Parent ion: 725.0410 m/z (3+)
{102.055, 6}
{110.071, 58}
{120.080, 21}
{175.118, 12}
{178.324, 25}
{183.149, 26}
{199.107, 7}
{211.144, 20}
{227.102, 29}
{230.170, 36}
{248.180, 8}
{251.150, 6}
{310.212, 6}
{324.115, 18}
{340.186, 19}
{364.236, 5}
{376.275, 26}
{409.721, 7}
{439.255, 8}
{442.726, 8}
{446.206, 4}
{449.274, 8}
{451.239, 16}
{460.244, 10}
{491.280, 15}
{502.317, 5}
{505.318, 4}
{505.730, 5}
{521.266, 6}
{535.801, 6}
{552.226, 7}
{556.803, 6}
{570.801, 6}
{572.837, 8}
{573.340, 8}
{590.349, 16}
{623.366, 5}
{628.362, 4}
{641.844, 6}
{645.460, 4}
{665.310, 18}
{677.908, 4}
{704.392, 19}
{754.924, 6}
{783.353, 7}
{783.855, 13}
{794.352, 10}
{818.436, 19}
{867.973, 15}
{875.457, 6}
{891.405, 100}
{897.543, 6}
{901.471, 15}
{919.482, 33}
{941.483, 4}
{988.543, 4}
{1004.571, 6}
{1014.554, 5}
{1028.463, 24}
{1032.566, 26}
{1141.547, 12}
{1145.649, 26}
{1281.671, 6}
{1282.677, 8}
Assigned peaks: y1 (175.118); y2 (324.115); y4 (552.226); y5 (665.310); y6 (794.352); y7 (891.405); y7 2+ (446.206); y8 (1028.463); y9 (1141.547); b2 (491.280); b3 (590.349); b4 (704.392); b5 (818.436); b6 (919.482); b7 (1032.566); b8 (1145.649); y8-H2O 2+ (505.730); b6-H2O (901.471); b7-H2O (1014.554); a7 (1004.571); int PE-CO (199.107); int PE (227.102); int LH (251.150); int PEI (340.186); int ILH (364.236); int PEIV (439.255); immonium E (102.055); immonium H (110.071); immonium F (120.080); intact tag (230.170)
Plausible peptides:
1) (tmt)-FNVNNTILHPEIVEC(mmts)R, 0.99
Formula: C92[13C]4H154N25[15N]O27S2 | Theoretical neutral mass: 2172.1023 Da | Mass error: -0.5 ppm | Explained intensity: 66% | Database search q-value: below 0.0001 | Protein match: Xaa-Pro dipeptidase (Pepd, Q11136) | Organism: Mus musculus | Order taken from the database: F1-N2, V13-E14

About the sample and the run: Species: Mus musculus. Recorded for this sample: strain: C57BL/6J; material: quadriceps muscle; extract: TiO2 phosphopeptide enrichment (acetyl-lysine flow-through); sex: female; mixed groups: young, aged, aged + Corylin, pooled reference. Cleavage enzyme: trypsin. Instrument used: Orbitrap Fusion Lumos.